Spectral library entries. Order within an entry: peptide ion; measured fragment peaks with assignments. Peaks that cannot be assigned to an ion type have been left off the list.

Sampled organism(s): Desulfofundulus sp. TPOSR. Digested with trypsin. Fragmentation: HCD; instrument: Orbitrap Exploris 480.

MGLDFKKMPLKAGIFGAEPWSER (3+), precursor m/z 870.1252
(120.082, 305) imm. F / (175.121, 377) y1 / (417.184, 167) b4 / (645.359, 221) b11^2+ / (674.326, 416) y5 / (680.884, 165) b12^2+ / (709.391, 166) b13^2+ / (765.931, 308) b14^2+ /
(766.434, 330) b14^2+ isotope / (820.442, 152) b7 / (829.439, 154) y15^2+ / (864.443, 269) precursor-NH3^3+ / (931.436, 595) y8 / (933.473, 269) b8-H2O / (951.482, 225) b8 / (959.488, 298) b18-NH3^2+ /
(1078.500, 1000) y9 / (1161.598, 214) b10 / (1191.592, 170) y10 / (1248.607, 485) y11 / (1319.646, 379) y12
Estimated probability: 99%

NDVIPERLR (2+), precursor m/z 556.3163
(102.056, 84) imm. E / (175.120, 409) y1 / (230.078, 422) b2 / (288.206, 58) y2 / (301.151, 55) a3 / (327.190, 63) y5-NH3^2+ / (329.147, 582) b3 / (335.705, 341) y5^2+ /
(392.250, 96) y6^2+ / (441.781, 1000) y7^2+ / (444.309, 91) y3 / (499.299, 103) y8^2+ / (547.803, 379) precursor-NH3^2+ / (653.375, 445) y5-NH3 / (670.402, 671) y5 / (766.455, 143) y6-NH3 /
(783.487, 170) y6 / (824.430, 74) b7 / (937.517, 76) b8
Estimated probability: 99%

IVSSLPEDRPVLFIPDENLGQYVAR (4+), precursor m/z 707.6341
(102.056, 125) imm. E / (120.081, 336) imm. F / (136.076, 138) imm. Y / (175.120, 156) y1 / (185.093, 71) internal-PD-CO / (185.165, 498) a2 / (201.124, 65) internal-SL / (213.088, 141) internal-PD /
(213.162, 238) b2 / (246.157, 109) y2 / (342.132, 189) internal-PED / (345.226, 84) y3 / (369.215, 92) b4-H2O / (456.174, 211) internal-PDEN / (482.299, 92) b5-H2O / (500.311, 70) b5 /
(508.289, 202) y4 / (569.260, 124) internal-PDENL / (622.809, 143) y11-NH3^2+ / (631.311, 227) y11^2+ / (636.352, 153) y5 / (693.370, 1000) y6 / (727.416, 72) b13^2+ / (806.454, 143) y7 /
(881.461, 94) b16-NH3^2+ / (920.492, 120) y8 / (954.515, 188) b17^2+ / (1049.539, 71) y9 / (1094.583, 98) b10 / (1164.592, 131) y20^2+ / (1244.596, 107) y11-NH3 / (1261.613, 244) y11 /
(1453.823, 82) b13 / (1566.902, 123) b14
Estimated probability: 99%